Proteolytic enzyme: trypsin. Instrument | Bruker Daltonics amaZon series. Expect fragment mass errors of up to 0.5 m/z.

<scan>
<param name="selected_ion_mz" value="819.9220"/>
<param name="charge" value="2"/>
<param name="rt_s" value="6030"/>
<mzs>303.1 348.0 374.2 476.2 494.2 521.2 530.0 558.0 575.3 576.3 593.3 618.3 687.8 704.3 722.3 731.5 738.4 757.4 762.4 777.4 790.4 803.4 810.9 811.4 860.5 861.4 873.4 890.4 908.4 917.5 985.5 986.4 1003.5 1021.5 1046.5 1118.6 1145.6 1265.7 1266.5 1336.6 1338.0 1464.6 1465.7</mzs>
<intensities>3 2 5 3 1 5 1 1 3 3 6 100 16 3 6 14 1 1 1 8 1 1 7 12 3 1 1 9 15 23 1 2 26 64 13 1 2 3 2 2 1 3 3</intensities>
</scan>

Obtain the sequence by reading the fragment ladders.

The uncharged mass of the precursor at m/z 819.9220 (2+) is 1637.829 Da.

For the y series, read from the C-terminus and start from water plus a proton (19.018):
y2 303.1: +284.1 = a gap that may be F + H, or H + M(+15.99), or K/Q + R (this step gives no order)
y3 374.2: +71.1 = A
y4 521.2: +147.0 = F
y5 618.3: +97.1 = P
y6 731.5: +113.2 = L/I
y7 860.5: +129.0 = E
y8 917.5: +57.0 = G
y9 1046.5: +129.0 = E
Last y -> MH+ (whole peptide): 592.3 = an unassigned stretch

The b ladder begins at 1.007 (a proton) and is read from the N-terminus:
b(n) 494.2: +493.2 = an unassigned stretch
b(n) 593.3: +99.1 = V
b(n) 722.3: +129.0 = E
b(n) 908.4: +186.1 = a gap that may be W, or A + D, or E + G, or S + V (this step gives no order)
b(n) 1021.5: +113.1 = L/I
b(n) 1265.7: +244.2 = a gap that may be D + E, or F + P, or L/I + M, or M(+15.99) + P (this step gives no order)
b(n) 1336.6: +70.9 = A
b(n) 1464.6: +128.0 = K/Q
Whole peptide (MH+, less water) minus the last b ion: 156.2 = R

Partial sequence: [gap 493.2]VEGELPFA(K/Q)R. Each L may be isoleucine.

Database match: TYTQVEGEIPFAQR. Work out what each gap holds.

493.2 = TYTQ (calculated 493.217)
Calculated mass 1637.805 Da; observed 1637.829 Da.

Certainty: 0.99
Peak assignments: y2 = 303.1 | y3 = 374.2 | b4-H2O = 476.2 | b4 = 494.2 | y4 = 521.2 | b5-H2O = 575.3 | b5 = 593.3 | y5 = 618.3 | y12(2+) = 687.8 | b6-H2O = 704.3 | b6 = 722.3 | y6 = 731.5 | b7-NH3 = 762.4 | parent-H2O(2+) = 810.9 | y7 = 860.5 | y7 13C = 861.4 | b8-H2O = 890.4 | b8 = 908.4 | y8 = 917.5 | b9-H2O = 1003.5 | b9 = 1021.5 | y9 = 1046.5 | b11 = 1265.7 | b11 13C = 1266.5 | b12 = 1336.6 | b13 = 1464.6 | b13 13C = 1465.7